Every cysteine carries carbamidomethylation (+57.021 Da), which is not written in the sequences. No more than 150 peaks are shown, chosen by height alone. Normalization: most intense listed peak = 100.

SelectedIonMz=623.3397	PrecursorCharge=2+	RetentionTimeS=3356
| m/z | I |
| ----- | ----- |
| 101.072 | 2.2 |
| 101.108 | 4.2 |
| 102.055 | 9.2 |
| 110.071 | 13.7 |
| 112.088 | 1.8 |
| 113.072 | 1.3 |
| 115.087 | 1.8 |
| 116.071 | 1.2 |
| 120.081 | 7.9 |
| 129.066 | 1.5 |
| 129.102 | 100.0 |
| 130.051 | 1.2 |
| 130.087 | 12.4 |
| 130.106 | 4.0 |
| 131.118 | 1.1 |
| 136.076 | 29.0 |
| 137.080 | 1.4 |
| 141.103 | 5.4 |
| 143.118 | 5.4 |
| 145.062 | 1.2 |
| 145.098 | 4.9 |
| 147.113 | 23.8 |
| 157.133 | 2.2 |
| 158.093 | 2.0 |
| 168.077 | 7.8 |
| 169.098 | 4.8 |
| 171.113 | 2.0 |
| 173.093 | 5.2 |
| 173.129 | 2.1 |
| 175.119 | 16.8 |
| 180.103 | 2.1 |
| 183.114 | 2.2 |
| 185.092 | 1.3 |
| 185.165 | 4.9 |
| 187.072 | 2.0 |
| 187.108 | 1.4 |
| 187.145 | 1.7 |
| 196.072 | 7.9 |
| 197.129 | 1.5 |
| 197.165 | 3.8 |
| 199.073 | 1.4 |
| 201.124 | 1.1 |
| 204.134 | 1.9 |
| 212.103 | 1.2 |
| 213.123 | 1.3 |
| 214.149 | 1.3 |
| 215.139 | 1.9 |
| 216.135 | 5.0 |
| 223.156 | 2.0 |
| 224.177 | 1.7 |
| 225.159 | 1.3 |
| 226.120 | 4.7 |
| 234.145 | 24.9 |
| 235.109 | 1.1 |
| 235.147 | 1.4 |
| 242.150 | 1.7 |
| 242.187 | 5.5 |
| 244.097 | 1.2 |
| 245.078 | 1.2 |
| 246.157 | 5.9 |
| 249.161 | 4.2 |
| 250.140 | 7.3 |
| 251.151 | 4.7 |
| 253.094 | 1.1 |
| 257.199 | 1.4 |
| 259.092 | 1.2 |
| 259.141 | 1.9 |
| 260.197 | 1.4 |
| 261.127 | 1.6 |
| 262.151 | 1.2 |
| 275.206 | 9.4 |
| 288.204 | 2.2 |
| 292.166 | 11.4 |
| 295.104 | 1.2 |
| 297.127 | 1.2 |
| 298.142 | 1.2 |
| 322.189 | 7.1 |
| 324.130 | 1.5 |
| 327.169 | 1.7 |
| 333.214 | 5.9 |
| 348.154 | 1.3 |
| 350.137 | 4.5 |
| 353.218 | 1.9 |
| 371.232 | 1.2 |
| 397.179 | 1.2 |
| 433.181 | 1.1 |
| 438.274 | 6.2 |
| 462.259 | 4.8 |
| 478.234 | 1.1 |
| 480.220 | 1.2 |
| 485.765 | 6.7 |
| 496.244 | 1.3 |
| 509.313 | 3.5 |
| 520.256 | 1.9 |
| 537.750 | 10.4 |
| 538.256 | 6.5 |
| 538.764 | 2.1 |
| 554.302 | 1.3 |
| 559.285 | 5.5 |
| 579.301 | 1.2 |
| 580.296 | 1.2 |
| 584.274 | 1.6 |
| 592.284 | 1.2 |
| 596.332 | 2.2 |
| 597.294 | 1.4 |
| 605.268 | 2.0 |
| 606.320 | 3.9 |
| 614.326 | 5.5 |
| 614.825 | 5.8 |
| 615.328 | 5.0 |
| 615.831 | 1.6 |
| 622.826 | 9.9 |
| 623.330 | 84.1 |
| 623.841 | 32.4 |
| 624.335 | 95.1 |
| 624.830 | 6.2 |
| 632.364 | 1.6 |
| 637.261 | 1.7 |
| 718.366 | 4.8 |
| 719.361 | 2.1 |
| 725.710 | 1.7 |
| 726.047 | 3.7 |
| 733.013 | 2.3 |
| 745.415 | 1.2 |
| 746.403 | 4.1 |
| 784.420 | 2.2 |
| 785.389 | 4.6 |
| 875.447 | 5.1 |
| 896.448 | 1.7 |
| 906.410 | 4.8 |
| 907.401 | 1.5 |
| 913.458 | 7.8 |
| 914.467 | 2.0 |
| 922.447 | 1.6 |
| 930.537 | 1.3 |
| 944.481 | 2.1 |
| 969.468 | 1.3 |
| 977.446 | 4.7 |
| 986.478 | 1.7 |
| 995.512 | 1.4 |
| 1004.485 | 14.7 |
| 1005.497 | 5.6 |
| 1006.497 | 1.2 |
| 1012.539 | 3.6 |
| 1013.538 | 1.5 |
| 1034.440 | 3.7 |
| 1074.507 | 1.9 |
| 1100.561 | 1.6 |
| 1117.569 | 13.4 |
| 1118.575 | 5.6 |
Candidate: KLEENGIEVSK (high)
Elemental formula: C53H92N14O20
Theoretical neutral mass: 1244.6612 Da
Precursor mass error: +2.9 ppm
Organism: Homo sapiens
Labelled peaks: y1 147.11, y2 234.15, y3 333.21, y4 462.26, y6 632.36, y7 746.40, y8 875.45, y9 1004.49, y10 1117.57, y10^2+ 559.29, b2 242.19, b3 371.23, b5 614.33, b7 784.42, b8 913.46, b9 1012.54, y1-H2O 129.10, y1-NH3 130.09, y2-H2O 216.14, y9-H2O 986.48, y10-NH3 1100.56, b2-H2O 224.18, b2-NH3 225.16, b3-H2O 353.22, b5-NH3 597.29, b6-H2O^2+ 327.17, b8-NH3 896.45, b9-NH3 995.51, a1 101.11, parent-NH3^2+ 614.83, immonium E 102.06, y1-H2O M+1 130.11, y2 M+1 235.15, parent-NH3^2+ M+1 615.33, parent-NH3^2+ M+2 615.83, b8 M+1 914.47, y9 M+1 1005.50, y9 M+2 1006.50, b9 M+1 1013.54, y10 M+1 1118.58

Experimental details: Material from Homo sapiens was analysed. Conditions of this sample: strain: primary erythroid progenitor (CFU-E) cells; material: whole cell lysate; clinical group: healthy donor; treatment: unstimulated, growth factor deprived; method: label-free LC-MS/MS, Q Exactive. The protein sample was treated with trypsin for digestion. These are HCD spectra.